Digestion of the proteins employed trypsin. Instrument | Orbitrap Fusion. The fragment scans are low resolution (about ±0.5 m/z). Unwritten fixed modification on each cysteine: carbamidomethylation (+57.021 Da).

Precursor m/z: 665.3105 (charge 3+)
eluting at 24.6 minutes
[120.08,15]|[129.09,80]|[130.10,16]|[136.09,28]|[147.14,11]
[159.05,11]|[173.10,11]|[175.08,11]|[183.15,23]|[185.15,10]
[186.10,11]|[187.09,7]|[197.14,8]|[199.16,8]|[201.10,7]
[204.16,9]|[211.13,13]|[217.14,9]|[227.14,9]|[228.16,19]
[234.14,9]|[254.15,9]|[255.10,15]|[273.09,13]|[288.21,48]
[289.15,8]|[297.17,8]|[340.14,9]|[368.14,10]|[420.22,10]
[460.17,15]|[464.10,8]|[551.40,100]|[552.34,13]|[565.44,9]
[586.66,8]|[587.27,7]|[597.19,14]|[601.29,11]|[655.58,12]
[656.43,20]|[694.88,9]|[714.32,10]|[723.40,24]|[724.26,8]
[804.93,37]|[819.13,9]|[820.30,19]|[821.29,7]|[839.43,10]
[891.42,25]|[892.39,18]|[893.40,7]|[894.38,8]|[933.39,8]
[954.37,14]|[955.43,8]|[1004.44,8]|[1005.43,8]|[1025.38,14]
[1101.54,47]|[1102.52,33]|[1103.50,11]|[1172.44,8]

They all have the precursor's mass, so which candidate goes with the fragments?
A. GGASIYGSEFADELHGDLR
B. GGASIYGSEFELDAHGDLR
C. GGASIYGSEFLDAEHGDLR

A, sequence GGASIYGSEFADELHGDLR.

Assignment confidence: near certain, 98%
Annotated peaks:
  120.08 imm. F
  136.09 imm. Y
  175.08 y1
  186.10 b3
  255.10 b4-H2O
  273.09 b4
  288.21 y2
  368.14 b5-H2O
  420.22 y7²⁺
  460.17 y4
  586.66 y10²⁺
  597.19 y5
  694.88 y12²⁺
  714.32 y13-H2O²⁺
  723.40 y13²⁺
  804.93 y14²⁺
  839.43 y7
  954.37 y8
  955.43 y8 isotope
  1025.38 y9
  1172.44 y10